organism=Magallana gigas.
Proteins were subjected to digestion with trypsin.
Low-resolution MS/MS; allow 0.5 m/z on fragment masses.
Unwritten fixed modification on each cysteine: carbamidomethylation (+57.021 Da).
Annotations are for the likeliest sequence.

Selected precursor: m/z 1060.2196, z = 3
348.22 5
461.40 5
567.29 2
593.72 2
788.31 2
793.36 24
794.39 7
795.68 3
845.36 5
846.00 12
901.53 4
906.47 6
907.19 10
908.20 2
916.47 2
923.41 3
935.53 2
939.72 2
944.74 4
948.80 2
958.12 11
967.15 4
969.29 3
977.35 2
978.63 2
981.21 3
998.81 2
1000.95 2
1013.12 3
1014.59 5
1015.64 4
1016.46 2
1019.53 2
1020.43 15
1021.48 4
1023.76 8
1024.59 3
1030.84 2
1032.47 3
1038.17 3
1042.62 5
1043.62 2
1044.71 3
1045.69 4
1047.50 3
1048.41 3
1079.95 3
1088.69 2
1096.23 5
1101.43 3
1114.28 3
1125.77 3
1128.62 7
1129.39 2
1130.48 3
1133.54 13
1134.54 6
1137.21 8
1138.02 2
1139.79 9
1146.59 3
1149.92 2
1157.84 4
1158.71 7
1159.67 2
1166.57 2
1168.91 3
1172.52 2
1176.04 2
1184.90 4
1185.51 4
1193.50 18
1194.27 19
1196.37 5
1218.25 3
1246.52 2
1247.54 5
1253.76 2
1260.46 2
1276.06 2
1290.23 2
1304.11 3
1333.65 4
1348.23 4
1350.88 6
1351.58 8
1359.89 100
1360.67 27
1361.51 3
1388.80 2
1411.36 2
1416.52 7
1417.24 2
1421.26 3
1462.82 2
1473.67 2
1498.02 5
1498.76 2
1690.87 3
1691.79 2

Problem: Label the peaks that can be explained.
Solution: b3 348.22, b4 461.40, y5 567.29, y7 793.36, y7 iso1 794.39, b8 901.53, y8 906.47, y24 3+ or y16-H2O 2+ 907.19, b17-H2O 2+ 958.12, b17 2+ 967.15, y9 1020.43, y9 iso1 1021.48, b18 2+ 1023.76, y18 2+ 1045.69, y19 2+ 1096.23, y10 1133.54, y10 iso1 1134.54, b20 2+ 1137.21, y20 2+ 1139.79, b21 2+ 1193.50, y12 1333.65, y24 2+ 1359.89, y13 1462.82

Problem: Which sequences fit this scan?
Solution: ALYLPETLSTEEQLKESIINLPETMTSK [99%]

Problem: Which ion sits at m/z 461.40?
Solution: The m/z 461.40 peak is b4, meaning the first 4 residues (ALYL), charge 1+.

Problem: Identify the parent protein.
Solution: Mitochondrial proton/calcium exchanger protein (A0A8W8IU57), residues 425 to 452 (shared; other genes: 3).

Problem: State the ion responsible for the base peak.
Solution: Identity of m/z 1359.89: y24 2+ - the last 24 residues (PETLSTEEQLKESIINLPETMTSK), charge 2+.